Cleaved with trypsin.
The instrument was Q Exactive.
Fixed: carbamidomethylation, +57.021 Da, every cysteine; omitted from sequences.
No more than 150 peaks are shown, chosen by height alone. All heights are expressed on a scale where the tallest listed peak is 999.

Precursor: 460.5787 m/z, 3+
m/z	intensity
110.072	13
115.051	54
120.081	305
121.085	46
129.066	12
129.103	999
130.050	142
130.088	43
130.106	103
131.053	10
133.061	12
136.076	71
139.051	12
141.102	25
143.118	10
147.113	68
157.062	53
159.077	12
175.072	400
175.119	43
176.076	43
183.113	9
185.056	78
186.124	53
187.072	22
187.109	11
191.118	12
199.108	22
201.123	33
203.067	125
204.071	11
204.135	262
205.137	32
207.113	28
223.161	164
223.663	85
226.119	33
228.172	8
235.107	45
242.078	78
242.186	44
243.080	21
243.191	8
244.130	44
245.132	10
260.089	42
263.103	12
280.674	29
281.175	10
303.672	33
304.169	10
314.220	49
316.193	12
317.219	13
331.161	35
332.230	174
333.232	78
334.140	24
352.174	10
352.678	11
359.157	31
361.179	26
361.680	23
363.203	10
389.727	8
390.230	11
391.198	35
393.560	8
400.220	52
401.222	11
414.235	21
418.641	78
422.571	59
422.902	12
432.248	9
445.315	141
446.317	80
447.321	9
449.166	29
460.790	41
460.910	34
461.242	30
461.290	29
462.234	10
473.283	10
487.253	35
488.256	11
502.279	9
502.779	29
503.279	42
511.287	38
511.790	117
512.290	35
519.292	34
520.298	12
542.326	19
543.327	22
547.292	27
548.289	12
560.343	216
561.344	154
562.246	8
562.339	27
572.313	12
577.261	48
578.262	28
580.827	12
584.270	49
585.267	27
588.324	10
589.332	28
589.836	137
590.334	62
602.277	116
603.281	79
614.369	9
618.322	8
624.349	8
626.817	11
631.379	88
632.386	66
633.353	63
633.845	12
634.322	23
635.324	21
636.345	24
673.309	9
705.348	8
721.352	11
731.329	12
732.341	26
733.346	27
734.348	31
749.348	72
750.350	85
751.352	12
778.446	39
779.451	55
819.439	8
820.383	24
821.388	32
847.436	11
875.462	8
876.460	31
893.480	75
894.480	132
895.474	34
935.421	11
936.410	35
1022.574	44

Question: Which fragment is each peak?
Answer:
ion	m/z
y1 +K	147.113
y2 +G	204.135
y3 +K	332.230
y4 +L	445.315
y4++	223.161
y5 +D	560.343
y5++	280.674
y6 +A	631.379
y6++	316.193
y7 +F	778.446
y7++	389.727
y8 +D	893.480
y9++ +K	511.287
y11++ +GV	589.332
b2 +DS	203.067
b3 +G	260.089
b4 +V	359.157
b5 +K	487.253
b5++	244.130
b6 +D	602.277
b7 +F	749.348
b8 +A	820.383
b9 +D	935.421
y1-H2O	129.103
y1-NH3	130.088
y2-H2O	186.124
y2-NH3	187.109
y3-H2O	314.220
y5-H2O	542.326
y8-H2O	875.462
y9-H2O++	502.279
y9-NH3++	502.779
b2-H2O	185.056
b3-H2O	242.078
b6-H2O	584.270
a2	175.072
a4	331.161
a7	721.352
int AD-CO	159.077
int AD	187.072
int VK	228.172
int DF-CO	235.107
int LK	242.186
int DF	263.103
int DFA	334.140
int KDF	391.198
int GVKD	400.220
int DLKG	414.235
int DFAD	449.166
int KDFA	462.234
imm(F)	120.081
imm(F) M+1	121.085
y1-H2O M+1	130.106
a2 M+1	176.076
b2 M+1	204.071
y2 M+1	205.137
y4++ M+1	223.663
b3-H2O M+1	243.080
int LK M+1	243.191
y5++ M+1	281.175
y3 M+1	333.232
int GVKD M+1	401.222
y4 M+1	446.317
y4 M+2	447.321
b5 M+1	488.256
y5 M+1	561.344
b6 M+1	603.281
y6 M+1	632.386

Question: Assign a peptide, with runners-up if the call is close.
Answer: DSGVKDFADLKGK - near certain